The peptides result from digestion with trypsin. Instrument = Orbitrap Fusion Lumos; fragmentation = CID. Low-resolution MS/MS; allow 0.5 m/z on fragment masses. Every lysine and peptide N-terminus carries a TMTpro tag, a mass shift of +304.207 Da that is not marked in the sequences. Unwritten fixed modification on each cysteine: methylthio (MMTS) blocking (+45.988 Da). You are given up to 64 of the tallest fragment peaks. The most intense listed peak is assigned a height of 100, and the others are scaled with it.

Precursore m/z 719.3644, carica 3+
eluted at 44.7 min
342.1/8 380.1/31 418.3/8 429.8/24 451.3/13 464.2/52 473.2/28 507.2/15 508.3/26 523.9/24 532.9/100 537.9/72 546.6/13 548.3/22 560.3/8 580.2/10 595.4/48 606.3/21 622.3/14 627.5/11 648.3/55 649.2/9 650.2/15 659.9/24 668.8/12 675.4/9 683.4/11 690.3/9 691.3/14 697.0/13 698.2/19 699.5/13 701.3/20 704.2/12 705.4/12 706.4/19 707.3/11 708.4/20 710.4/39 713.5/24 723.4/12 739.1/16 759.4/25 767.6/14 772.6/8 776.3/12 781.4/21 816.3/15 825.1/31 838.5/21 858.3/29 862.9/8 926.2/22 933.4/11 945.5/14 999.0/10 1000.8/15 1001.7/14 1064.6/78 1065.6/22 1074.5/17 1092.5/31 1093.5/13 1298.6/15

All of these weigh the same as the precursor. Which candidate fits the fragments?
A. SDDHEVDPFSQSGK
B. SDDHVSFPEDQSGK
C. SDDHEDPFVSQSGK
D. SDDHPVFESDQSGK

Answer B: SDDHVSFPEDQSGK. Matches among the b and y ions: 12 for A, 25 for B, 12 for C and 14 for D.

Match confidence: firm, 99%
Fragment matches: 380.1: b(4)²⁺, 429.8: b(5)²⁺, 451.3: y(1), 473.2: b(6)²⁺, 507.2: b(2), 508.3: y(2), 532.9: y(7)²⁺, 537.9: b(7)-H2O²⁺, 595.4: y(3), 606.3: y(8)²⁺, 622.3: b(3), 659.9: b(9)²⁺, 705.4: y(4)-H2O, 706.4: y(4)-NH3, 707.3: y(4)-NH3 iso1, 708.4: b(10)-H2O²⁺, 713.5: precursor-H2O³⁺, 723.4: y(4), 759.4: b(4), 772.6: b(11)-H2O²⁺, 781.4: b(11)²⁺, 825.1: b(12)²⁺, 838.5: y(5), 858.3: b(5), 945.5: b(6), 1064.6: y(7), 1065.6: y(7) iso1, 1074.5: b(7)-H2O, 1092.5: b(7), 1093.5: b(7) iso1, 1298.6: y(9)